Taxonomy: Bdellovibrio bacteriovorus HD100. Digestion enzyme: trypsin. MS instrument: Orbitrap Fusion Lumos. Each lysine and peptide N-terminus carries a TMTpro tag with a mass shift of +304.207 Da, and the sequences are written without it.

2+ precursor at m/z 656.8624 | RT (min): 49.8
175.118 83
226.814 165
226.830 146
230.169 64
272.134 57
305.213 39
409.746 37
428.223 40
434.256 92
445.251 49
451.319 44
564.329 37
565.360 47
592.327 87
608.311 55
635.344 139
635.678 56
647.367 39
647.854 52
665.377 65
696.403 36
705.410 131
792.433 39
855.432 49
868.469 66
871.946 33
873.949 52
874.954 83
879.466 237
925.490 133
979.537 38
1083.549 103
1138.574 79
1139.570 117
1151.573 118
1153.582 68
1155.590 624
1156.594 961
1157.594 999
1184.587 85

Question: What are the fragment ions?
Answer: y1 = 175.118, y5 = 445.251, y6 = 608.311, y8 = 792.433, y9 = 879.466, b1 = 434.256, b3 = 592.327, b4 = 705.410, b5 = 868.469, b6 = 925.490, y3-NH3 = 272.134, y5-NH3 = 428.223, a3 = 564.329, precursor-H2O(2+) = 647.854, tag ion = 305.213

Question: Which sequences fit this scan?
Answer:
* ESALYGVGGR, 0.99

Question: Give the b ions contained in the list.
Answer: b1, b3, b4, b5 and b6.

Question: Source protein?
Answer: Polysaccharide chain length determinant N-terminal domain-containing protein (Bd3280, Q6MI89), residues 279 to 288.

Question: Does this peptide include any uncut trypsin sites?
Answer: Zero.